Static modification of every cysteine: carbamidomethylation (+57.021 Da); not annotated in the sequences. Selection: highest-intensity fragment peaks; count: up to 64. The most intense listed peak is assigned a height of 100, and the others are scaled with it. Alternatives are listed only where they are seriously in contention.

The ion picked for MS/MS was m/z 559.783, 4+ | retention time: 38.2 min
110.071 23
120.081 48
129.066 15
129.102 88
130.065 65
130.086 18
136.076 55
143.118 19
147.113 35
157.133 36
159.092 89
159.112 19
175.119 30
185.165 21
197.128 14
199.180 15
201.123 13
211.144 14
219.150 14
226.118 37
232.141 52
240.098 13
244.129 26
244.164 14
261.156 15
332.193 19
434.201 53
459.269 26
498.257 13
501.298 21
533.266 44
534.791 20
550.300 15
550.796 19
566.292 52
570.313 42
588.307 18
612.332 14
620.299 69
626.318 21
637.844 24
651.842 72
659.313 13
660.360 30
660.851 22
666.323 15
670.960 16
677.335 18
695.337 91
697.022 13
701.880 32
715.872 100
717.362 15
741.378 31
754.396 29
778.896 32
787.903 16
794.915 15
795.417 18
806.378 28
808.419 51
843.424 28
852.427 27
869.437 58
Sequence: LIRDGERVEAYQWSVSDGR
How sure: firm, 99%
Alternatives: none found
Mods: none
Theoretical neutral mass: 2235.1032 Da
Intensity explained: 36%
Backbone bonds with an ion: 9 of 18
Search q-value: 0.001
Protein match: Phospholipase A-2-activating protein (Plaa, P27612)
Organism: Mus musculus
Measured neutral mass: 2235.103 Da
Order not shown by the fragments: L1-E9, S16-D17
Fragment matches:
b12^2 715.872
immonium W 159.092
b11^2 651.842
y6 620.299
immonium Y 136.076
y4 434.201
y2 232.141
y5 533.266
b10^2 570.313
y1 175.119
y7 806.378
b14-H2O^2 843.424
b14^2 852.427
b9^2 534.791
a2 199.180

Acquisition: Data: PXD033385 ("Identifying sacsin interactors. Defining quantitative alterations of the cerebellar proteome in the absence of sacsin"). Organisms in this study: Homo sapiens and Mus musculus. Experimental condition: strain: C57BL/6; material: cerebellum; genotype: wild type; extract: whole tissue lysate (8 M urea); method: Orbitrap Exploris 480. Proteolytic enzyme: trypsin. Precursors were fragmented using HCD.